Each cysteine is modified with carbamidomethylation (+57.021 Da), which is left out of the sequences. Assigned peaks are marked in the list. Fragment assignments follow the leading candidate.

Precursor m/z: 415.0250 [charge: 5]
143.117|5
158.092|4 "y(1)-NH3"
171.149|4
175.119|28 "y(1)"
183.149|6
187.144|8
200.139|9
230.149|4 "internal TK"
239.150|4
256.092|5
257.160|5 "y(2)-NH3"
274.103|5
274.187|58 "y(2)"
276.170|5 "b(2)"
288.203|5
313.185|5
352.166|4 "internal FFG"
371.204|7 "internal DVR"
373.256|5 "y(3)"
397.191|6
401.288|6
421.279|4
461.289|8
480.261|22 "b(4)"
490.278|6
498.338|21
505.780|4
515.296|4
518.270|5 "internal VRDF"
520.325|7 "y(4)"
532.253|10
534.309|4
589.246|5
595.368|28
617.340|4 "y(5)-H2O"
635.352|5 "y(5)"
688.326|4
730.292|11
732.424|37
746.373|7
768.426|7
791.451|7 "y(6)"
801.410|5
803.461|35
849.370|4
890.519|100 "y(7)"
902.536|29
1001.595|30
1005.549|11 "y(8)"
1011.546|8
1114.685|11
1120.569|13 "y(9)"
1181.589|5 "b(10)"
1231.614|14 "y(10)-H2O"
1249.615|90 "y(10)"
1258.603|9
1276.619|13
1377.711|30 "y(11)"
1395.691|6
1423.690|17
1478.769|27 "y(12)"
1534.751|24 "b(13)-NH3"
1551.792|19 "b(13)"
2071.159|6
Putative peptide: KFFGLTKEDDVRDFVVR
Estimated probability: 0.99
Modifications: none
Molecular formula: C95H147N25O27
Mass error: -0.6 ppm
Intensity explained: 56%
From protein: Small ribosomal subunit protein eS6 (RPS6A, A0A1D8PL99)
Protein positions: 143-159
Observed mass: 2070.089 Da
Order taken from the database: K1-F2, F3-G4

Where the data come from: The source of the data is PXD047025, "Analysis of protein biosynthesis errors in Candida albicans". The origin of the sample is Candida albicans. Experimental condition: strain: T0; genotype: wild type; material: cells; medium: YPD; time: exponential phase (OD 1.0-1.5). Digestion of the proteins employed trypsin. Instrument for these spectra: Q Exactive.